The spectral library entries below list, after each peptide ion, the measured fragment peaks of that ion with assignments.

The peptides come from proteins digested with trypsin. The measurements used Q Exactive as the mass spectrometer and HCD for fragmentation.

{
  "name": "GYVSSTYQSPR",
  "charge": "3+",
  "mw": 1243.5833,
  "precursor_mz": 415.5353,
  "masses": [136.076, 193.097, 487.262, 86.096, 359.206, 221.092, 175.119, 209.060, 301.158, 130.159, 650.323, 255.145, 470.235, 272.171, 187.108, 101.071, 469.252, 191.050, 159.113, 92.333, 98.060, 119.049, 237.123, 147.077, 298.971, 384.201, 177.034, 140.143, 88.075, 460.180, 731.456, 136.590, 298.178, 349.219, 258.108, 240.097, 236.615, 157.098, 605.221, 350.167, 308.640, 272.651, 389.178, 231.082, 220.635, 177.980, 104.494, 176.778],
  "heights": [100, 39, 31, 29, 22, 16, 15, 11, 11, 10, 10, 9, 9, 8, 7, 7, 6, 6, 5, 5, 5, 5, 5, 5, 4, 4, 4, 4, 4, 4, 4, 3, 3, 3, 3, 3, 3, 3, 3, 3, 3, 3, 3, 3, 3, 3, 3, 3],
  "assignment": ["immonium Y", "a2", "y4", "", "y3", "b2", "y1", "", "", "", "y5", "y2-NH3", "y4-NH3", "y2", "internal-VS", "immonium Q", "y4-H2O", "", "internal-VS-CO", "", "", "", "", "", "", "", "", "", "", "", "", "y2^2", "", "", "", "", "", "", "", "", "", "", "b4-H2O", "", "", "", "", ""]
}
Chance of being right: 0.99

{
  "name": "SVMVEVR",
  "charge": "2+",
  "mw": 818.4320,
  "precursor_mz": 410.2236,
  "masses": [159.113, 633.335, 72.081, 187.108, 104.053, 274.187, 502.297, 403.230, 86.096, 203.121, 175.119, 129.102, 120.080, 87.055, 136.076, 133.076, 60.044, 84.081, 114.091, 182.081, 70.065, 102.055, 298.971, 231.116, 200.139, 360.159, 155.081, 351.045, 186.124, 229.118, 257.161, 130.068, 400.060, 61.010, 84.045, 101.060, 140.143, 235.143, 297.110, 62.836, 72.635, 94.910, 214.154],
  "heights": [100, 30, 29, 24, 19, 16, 15, 13, 13, 12, 10, 10, 9, 8, 8, 7, 6, 6, 6, 6, 5, 5, 5, 4, 4, 4, 4, 3, 3, 3, 3, 3, 3, 3, 2, 2, 2, 2, 2, 2, 2, 2, 2],
  "assignment": ["a2", "y5", "immonium V", "b2", "immonium M", "y2", "y4", "y3", "", "internal-VM-CO", "y1", "", "", "", "", "", "a1", "", "", "", "", "immonium E", "", "internal-VM", "", "internal-MVE", "", "", "", "internal-VE", "y2-NH3", "", "", "", "immonium E-H2O", "", "", "", "", "", "", "", ""]
}
Chance of being right: 0.98

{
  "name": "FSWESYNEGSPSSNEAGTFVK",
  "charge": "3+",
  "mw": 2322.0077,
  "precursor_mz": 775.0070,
  "masses": [318.145, 1136.560, 568.783, 290.150, 819.473, 481.208, 1039.504, 622.355, 952.473, 383.113, 865.441, 551.322, 403.171, 207.113, 201.123, 244.092, 235.108, 751.400, 279.135, 274.120, 229.118, 185.092, 391.198, 316.129, 615.384, 246.181, 550.227, 183.149, 393.250, 211.144, 350.135, 1118.559, 1119.540, 411.108, 215.139, 619.254, 1280.612, 515.207, 405.215, 516.317, 494.186, 277.120, 177.102, 358.165, 301.115, 560.275, 1262.587, 249.124, 278.114, 300.155, 586.320, 205.097, 938.412, 1049.468, 559.779, 299.138, 809.374, 226.082, 207.065, 254.114, 216.099, 197.128, 246.124, 239.103],
  "heights": [100, 89, 81, 76, 67, 61, 51, 42, 41, 37, 29, 27, 22, 22, 21, 21, 20, 20, 18, 18, 17, 15, 14, 14, 13, 13, 13, 12, 12, 11, 11, 11, 11, 11, 10, 10, 10, 10, 9, 9, 9, 9, 9, 9, 9, 9, 9, 9, 9, 8, 8, 8, 8, 8, 8, 8, 8, 8, 8, 8, 8, 7, 7, 7],
  "assignment": ["", "y11", "y11^2", "", "", "", "y10", "y6", "y9", "", "y8", "y5", "", "a2", "", "internal-NE", "b2", "y7", "", "internal-SW", "", "internal-SP", "", "internal-WE", "", "y2", "b4", "", "y3", "", "", "", "y11-NH3", "", "", "b5-H2O", "y13", "internal-PSSNE", "internal-GTFV", "", "internal-ESYN", "", "", "", "internal-NEG", "y11-NH3^2", "", "internal-TF", "internal-YN", "", "", "", "", "", "y11-H2O^2", "", "", "internal-NE-H2O", "", "", "internal-NE-CO", "y3^2", "internal-SW-CO", ""]
}
Chance of being right: 0.99